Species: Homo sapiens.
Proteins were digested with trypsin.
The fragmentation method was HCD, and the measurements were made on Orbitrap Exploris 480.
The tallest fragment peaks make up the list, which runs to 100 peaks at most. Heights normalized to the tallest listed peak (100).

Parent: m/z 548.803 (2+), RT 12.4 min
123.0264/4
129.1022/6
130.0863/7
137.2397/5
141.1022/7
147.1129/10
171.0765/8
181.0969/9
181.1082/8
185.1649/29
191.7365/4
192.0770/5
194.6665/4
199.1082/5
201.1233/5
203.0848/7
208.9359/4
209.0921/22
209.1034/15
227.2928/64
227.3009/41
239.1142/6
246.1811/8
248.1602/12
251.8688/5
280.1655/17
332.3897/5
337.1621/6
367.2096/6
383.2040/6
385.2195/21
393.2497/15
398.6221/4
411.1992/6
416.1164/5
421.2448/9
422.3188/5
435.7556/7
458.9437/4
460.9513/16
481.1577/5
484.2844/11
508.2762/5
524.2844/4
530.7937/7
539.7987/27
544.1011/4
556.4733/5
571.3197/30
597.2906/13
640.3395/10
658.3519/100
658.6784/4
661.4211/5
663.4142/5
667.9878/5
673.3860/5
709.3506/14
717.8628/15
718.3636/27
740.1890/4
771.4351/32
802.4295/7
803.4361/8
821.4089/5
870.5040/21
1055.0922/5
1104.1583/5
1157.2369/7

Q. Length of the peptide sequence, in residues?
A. It has 10 residues.

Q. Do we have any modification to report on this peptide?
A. None to report.

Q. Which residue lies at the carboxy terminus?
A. Lysine, i.e. K.

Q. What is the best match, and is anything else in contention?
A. EPVISSVHTK [99%]

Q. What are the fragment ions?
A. 129.1022 y(1)-18, 130.0863 y(1)-17, 147.1129 y(1), 199.1082 a(2), 201.1233 internal-IS, 209.0921 b(2)-18, 239.1142 internal-HT, 248.1602 y(2), 367.2096 y(3)-18, 385.2195 y(3), 411.1992 internal-SSVH, 421.2448 b(4)-18, 435.7556 y(8)^2, 484.2844 y(4), 508.2762 b(5)-18, 539.7987 parent-18^2, 571.3197 y(5), 640.3395 y(6)-18, 658.3519 y(6), 771.4351 y(7), 870.5040 y(8)

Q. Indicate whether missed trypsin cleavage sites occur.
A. No, none.

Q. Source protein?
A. P2X purinoceptor 7 (P2RX7, Q99572), residues 55 to 64.

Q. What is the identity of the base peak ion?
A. The peak at m/z 658.3519 is assigned to y(6), which represents the last 6 residues (SSVHTK), charge 1+.

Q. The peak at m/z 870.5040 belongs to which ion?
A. It is y(8) at m/z 870.5040: the last 8 residues (VISSVHTK), charge 1+.